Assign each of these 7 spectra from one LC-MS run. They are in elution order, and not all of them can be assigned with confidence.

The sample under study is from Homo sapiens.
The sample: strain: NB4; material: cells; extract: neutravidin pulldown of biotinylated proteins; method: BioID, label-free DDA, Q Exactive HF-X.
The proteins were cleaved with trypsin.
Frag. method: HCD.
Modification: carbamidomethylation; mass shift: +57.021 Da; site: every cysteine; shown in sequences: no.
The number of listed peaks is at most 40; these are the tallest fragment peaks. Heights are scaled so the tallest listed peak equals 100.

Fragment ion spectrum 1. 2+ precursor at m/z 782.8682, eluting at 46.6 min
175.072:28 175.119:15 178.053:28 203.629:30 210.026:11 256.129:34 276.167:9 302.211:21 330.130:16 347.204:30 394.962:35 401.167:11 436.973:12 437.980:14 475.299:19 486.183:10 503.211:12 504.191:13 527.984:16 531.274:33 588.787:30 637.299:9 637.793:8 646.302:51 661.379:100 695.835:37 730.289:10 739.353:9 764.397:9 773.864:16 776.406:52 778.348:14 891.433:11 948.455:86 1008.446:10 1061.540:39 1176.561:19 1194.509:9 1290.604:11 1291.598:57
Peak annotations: {"175.072": "b2+", "175.119": "y1+", "256.129": "b3-H2O+", "276.167": "y2+", "330.130": "int(VN(deam)D)", "347.204": "y3+", "401.167": "int(N(deam)DIG)", "475.299": "y4+", "486.183": "b5-H2O+", "504.191": "b5+", "531.274": "y9++", "588.787": "y10++", "637.299": "y11-H2O++", "637.793": "y11-NH3++", "646.302": "y11++", "661.379": "y5+", "695.835": "y12++", "739.353": "y13++", "773.864": "p-H2O++", "776.406": "y6+", "891.433": "y7+", "948.455": "y8+", "1061.540": "y9+", "1176.561": "y10+", "1291.598": "y11+"}
Best hit: SSVN(deam)DIGDDWKATR
Reliability: secure, 99%

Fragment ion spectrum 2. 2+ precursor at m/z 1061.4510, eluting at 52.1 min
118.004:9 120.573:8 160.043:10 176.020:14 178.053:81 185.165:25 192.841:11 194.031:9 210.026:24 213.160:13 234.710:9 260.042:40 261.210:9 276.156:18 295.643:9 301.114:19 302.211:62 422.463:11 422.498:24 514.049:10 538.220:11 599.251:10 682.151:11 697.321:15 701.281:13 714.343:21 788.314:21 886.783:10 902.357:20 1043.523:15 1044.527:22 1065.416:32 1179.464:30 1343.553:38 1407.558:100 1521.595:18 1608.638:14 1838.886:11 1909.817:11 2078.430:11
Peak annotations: {"185.165": "a2+", "213.160": "b2+", "276.156": "y2+", "301.114": "int(GGGE)", "538.220": "y4+", "697.321": "b8-NH3+", "701.281": "y5+", "714.343": "b8+", "788.314": "y6+", "902.357": "y7+", "1065.416": "y8+", "1179.464": "y9+", "1343.553": "y11-CH4SO+", "1407.558": "y11+", "1521.595": "y12+", "1608.638": "y13+"}
Best hit: LVGGGESNPMNYNSYM(ox)DEK selected as M+1
Reliability: secure, 99%

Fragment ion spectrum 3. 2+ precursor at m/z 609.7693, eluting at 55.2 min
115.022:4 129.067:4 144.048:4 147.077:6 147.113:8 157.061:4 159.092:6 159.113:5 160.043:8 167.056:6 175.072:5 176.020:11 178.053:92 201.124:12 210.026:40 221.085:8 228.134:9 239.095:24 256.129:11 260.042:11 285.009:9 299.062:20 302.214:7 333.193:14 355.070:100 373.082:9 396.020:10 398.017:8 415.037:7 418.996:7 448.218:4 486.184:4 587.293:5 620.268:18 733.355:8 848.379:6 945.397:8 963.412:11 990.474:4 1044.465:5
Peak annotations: {"147.077": "a2+", "147.113": "y1+", "157.061": "b2-H2O+", "159.092": "imm W", "175.072": "b2+", "256.129": "b3-H2O+", "333.193": "y2+", "448.218": "y3+", "486.184": "b5+", "620.268": "y5+", "733.355": "y6+", "848.379": "y7+", "945.397": "y8+", "1044.465": "y9+"}
Best hit: SSVN(-nh3)DIGDDWK
Reliability: favoured, 75%
Other candidates: none of these, outside chance, 25%

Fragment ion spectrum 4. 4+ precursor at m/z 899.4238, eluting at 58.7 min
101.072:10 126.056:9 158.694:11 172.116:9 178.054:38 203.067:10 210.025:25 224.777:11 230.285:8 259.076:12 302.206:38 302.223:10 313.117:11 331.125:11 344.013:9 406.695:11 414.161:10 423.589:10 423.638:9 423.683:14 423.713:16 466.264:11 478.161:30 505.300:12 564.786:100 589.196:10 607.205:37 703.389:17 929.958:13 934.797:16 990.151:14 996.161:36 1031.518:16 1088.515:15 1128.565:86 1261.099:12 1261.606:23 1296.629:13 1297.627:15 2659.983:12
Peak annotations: {"101.072": "imm Q", "203.067": "b2+", "313.117": "b3-H2O+", "331.125": "b3+", "414.161": "b4-CH4SO+", "466.264": "int(PSPLA)", "478.161": "b4+", "505.300": "y5+", "564.786": "y12++", "589.196": "b5-H2O+", "607.205": "b5+", "934.797": "y29+++", "996.161": "y31+++", "1031.518": "y11+", "1128.565": "y12+", "1261.099": "y26++", "1261.606": "y26++ isotope", "1296.629": "y27++"}
Best hit: SDQM(ox)EPSPLASSLSDTNKDSTGSLPGSGSTHGTSLK selected as M+2
Reliability: probable, 90%

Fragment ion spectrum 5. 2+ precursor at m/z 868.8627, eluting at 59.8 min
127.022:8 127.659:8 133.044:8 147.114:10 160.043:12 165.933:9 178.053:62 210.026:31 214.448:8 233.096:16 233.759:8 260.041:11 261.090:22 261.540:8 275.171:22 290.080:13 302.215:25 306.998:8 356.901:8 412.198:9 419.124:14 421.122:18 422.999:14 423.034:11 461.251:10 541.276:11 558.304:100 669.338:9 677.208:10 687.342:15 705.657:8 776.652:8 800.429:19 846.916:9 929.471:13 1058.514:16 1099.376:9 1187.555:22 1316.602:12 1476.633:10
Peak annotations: {"133.044": "imm C(cam)", "147.114": "y1+", "233.096": "a2+", "261.090": "b2+", "275.171": "y2+", "290.080": "int(EC)", "412.198": "int(PWQ)", "419.124": "int(ECE)", "421.122": "b3+", "461.251": "y3+", "541.276": "y4-NH3+", "558.304": "y4+", "669.338": "y5-H2O+", "687.342": "y5+", "800.429": "y6+", "929.471": "y7+", "1058.514": "y8+", "1187.555": "y9+", "1316.602": "y10+", "1476.633": "y11+"}
Best hit: MECEEEELEPWQK
Reliability: secure, 99%

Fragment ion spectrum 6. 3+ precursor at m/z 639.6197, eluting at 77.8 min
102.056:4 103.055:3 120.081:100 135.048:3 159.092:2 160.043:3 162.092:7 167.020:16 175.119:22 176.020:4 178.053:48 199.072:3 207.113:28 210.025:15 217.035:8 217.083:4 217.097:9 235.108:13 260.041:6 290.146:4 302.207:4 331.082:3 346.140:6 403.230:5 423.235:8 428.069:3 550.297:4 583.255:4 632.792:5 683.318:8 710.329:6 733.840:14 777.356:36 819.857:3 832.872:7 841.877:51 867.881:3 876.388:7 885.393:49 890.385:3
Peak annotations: nothing assigned
Best hit: no reliable match

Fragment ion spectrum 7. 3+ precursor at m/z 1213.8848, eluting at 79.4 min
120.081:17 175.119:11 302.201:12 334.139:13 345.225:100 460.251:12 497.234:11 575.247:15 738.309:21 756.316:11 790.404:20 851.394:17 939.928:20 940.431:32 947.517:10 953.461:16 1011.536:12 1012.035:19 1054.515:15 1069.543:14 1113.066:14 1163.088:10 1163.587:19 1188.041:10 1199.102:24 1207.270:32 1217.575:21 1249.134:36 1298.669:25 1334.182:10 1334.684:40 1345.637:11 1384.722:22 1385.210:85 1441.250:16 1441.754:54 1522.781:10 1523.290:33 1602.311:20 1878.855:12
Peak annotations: {"175.119": "y1+", "790.404": "y7+", "939.928": "y16++", "940.431": "y16++ isotope", "953.461": "y8+", "1054.515": "y9+", "1188.041": "y21++", "1217.575": "y10+", "1345.637": "y11+", "1878.855": "y16+"}
Best hit: GNLANSNMM(ox)WGAPAQAEPTDGYQYTYSQASEIR selected as M+2
Reliability: uncertain, 40%
Other candidates: GNLANSNM(ox)MWGAPAQAEPTDGYQYTYSQASEIR selected as M+2, outside chance, 35%; none of these, outside chance, 25%
These differ only in where the modification sits.